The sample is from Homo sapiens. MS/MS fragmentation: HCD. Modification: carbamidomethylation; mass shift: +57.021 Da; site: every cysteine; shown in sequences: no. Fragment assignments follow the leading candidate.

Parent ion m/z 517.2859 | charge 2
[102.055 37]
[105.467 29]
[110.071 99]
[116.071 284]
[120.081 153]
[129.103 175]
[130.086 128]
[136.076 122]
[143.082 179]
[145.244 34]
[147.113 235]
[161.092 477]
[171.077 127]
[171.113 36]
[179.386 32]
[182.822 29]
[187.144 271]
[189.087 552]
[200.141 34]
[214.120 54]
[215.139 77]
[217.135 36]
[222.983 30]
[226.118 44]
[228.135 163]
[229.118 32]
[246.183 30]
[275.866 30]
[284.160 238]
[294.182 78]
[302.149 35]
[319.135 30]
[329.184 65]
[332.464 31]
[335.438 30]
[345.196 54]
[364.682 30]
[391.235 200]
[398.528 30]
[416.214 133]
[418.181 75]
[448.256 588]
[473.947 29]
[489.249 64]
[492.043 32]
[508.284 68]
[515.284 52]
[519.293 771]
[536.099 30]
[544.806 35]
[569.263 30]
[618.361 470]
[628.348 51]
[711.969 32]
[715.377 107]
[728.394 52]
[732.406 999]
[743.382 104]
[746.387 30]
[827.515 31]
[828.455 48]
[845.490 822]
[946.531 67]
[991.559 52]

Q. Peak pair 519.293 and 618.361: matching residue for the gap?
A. The spacing comes out at 99.068. That corresponds to valine (V), residue mass 99.068.

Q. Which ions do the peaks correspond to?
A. 147.113 = y1 +K | 294.182 = y2 +F | 391.235 = y3 +P | 448.256 = y4 +G | 519.293 = y5 +A | 618.361 = y6 +V | 732.406 = y7 +N | 845.490 = y8 +L | 946.531 = y9 +T | 189.087 = b2 +ST | 416.214 = b4 +LN | 515.284 = b5 +V | 129.103 = y1-H2O | 130.086 = y1-NH3 | 715.377 = y7-NH3 | 828.455 = y8-NH3 | 171.077 = b2-H2O | 284.160 = b3-H2O | 161.092 = a2 | 508.284 = precursor-H2O(2+) | 171.113 = VA internal | 187.144 = TL-CO internal | 200.141 = LN-CO internal | 214.120 = NV internal | 215.139 = TL internal | 226.118 = AGP internal | 228.135 = LN internal | 302.149 = GPF internal | 329.184 = TLN internal | 120.081 = immonium F

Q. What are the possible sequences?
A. {"STLNVAGPFK": "near certain, 99%"}

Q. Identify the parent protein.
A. Synaptopodin-2 (SYNPO2, Q9UMS6), residues 820 to 829.

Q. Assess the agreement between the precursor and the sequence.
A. The m/z calculates to 517.2875, so the error is -3.0 ppm.